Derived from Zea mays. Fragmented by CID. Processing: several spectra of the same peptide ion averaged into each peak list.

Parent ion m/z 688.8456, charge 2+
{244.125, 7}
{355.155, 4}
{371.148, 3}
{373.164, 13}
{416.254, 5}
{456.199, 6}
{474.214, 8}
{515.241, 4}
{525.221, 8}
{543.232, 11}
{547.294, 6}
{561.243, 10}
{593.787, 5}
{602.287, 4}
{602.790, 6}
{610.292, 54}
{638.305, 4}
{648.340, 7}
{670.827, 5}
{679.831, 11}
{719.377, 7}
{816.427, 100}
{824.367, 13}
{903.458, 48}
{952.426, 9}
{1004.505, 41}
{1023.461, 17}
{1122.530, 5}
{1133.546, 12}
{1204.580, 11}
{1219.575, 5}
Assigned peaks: 244.125 is b3 | 355.155 is b4-H2O | 373.164 is b4 | 416.254 is y4 | 456.199 is b5-H2O | 474.214 is b5 | 543.232 is b6-H2O | 547.294 is y5 | 561.243 is b6 | 593.787 is y12-H2O^2 | 602.790 is y12^2 | 648.340 is y6 | 679.831 is prec-H2O^2 | 719.377 is y7 | 816.427 is y8 | 903.458 is y9 | 1004.505 is y10 | 1133.546 is y11 | 1204.580 is y12
Best match: TAAETSPATMAAVR [0.99]
Mods: none
Bonds covered: 9 of 13
Order not shown by the fragments: T1-A2, A11-R14